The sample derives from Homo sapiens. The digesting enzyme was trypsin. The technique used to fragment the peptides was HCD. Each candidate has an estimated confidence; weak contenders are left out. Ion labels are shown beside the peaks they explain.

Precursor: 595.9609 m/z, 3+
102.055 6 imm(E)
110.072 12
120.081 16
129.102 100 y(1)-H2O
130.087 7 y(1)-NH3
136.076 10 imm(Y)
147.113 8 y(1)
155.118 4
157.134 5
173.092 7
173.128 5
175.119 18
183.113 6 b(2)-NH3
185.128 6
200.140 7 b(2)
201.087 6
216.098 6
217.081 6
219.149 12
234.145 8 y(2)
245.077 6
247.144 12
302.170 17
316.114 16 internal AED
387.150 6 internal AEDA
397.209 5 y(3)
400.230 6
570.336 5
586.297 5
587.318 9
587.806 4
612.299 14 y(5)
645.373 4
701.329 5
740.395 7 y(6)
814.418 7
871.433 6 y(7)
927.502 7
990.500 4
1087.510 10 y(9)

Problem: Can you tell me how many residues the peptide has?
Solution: A total of 16 residues.

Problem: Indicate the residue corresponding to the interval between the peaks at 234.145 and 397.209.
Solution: For a gap of 163.064, the match is tyrosine (Y), with residue mass 163.063.

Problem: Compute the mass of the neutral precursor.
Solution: First m/z − 1.00728, then × 3: 1784.861 Da.

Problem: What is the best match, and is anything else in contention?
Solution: AKAEDALSEMKSQYSK
How sure: near certain, 99%

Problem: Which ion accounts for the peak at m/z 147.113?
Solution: At m/z 147.113: y(1), corresponding to the last residue (K), charge 1+.

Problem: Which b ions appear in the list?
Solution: b2.

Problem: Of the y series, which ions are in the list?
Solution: y1, y2, y3, y5, y6, y7 and y9.